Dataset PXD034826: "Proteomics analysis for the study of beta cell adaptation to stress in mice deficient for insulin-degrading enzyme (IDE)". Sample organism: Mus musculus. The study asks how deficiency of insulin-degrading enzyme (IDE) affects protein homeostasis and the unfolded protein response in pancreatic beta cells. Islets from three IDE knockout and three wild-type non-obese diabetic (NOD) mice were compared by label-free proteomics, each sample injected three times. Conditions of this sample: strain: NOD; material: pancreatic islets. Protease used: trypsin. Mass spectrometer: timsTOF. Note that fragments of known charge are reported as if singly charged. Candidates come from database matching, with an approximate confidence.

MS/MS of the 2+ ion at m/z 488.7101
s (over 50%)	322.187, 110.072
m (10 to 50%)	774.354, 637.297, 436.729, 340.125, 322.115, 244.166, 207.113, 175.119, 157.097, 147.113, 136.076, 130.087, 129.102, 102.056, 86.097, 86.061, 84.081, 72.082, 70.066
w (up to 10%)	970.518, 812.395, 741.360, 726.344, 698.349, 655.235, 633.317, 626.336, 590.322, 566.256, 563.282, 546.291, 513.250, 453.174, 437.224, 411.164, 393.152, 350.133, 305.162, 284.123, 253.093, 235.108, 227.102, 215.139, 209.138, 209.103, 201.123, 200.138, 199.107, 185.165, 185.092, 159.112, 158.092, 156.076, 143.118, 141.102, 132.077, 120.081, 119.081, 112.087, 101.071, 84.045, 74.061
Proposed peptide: SDHAEDFR - confident, 99%
Monoisotopic mass: 975.4046 Da | Intensity explained: 45% | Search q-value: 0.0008 | From protein: Peroxiredoxin-2 (Prdx2, Q61171) | Protein's organism: Mus musculus | Termini: one end was not made by the enzyme | Residues the ladder does not order: S1-D2, E5-D6
Explained peaks:
84.05  immonium E-H2O
102.06  immonium E
110.07  immonium H
112.09  immonium R-NH3
120.08  immonium F
158.09  y1-NH3+
175.12  y1+
209.10  internal-HA
253.09  internal-DH
305.16  y2-NH3+
322.12  b3-H2O+
322.19  y2+
340.13  b3+
393.15  b4-H2O+
411.16  b4+
453.17  internal-DHAE
566.26  y4+
637.30  y5+
655.24  b6+
774.35  y6+